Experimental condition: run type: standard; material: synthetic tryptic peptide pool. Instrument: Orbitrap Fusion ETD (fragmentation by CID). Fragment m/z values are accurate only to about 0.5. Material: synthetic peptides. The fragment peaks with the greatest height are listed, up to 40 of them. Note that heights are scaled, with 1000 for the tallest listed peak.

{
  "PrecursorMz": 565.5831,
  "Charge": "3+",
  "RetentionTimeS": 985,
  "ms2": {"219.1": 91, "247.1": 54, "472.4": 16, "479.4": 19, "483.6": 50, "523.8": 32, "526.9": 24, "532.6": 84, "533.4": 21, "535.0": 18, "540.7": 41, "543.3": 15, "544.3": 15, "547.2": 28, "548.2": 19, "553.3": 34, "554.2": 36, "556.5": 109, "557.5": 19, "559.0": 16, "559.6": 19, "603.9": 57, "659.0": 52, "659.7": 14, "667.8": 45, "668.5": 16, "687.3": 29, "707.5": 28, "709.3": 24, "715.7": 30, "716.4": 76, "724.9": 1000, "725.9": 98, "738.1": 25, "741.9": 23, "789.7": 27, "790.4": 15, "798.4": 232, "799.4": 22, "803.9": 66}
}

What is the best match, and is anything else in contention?
VFNQC[Carbamidomethyl]SHLTEHEHG [99%]

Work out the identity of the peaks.
219.1 is a2, 247.1 is b2, 523.8 is y9^2, 532.6 is y13^3, 603.9 is y10^2, 667.8 is y11^2, 709.3 is y6, 724.9 is y12^2, 741.9 is b12^2, 798.4 is y13^2

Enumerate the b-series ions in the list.
b2 and b12.

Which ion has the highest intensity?
The ion at m/z 724.9 is y12^2, corresponding to the last 12 residues (NQCSHLTEHEHG), charge 2+.

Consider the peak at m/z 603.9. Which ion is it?
For m/z 603.9, the assignment is y10^2: the last 10 residues (CSHLTEHEHG), charge 2+.

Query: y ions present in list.
y6, y9, y10, y11, y12 and y13.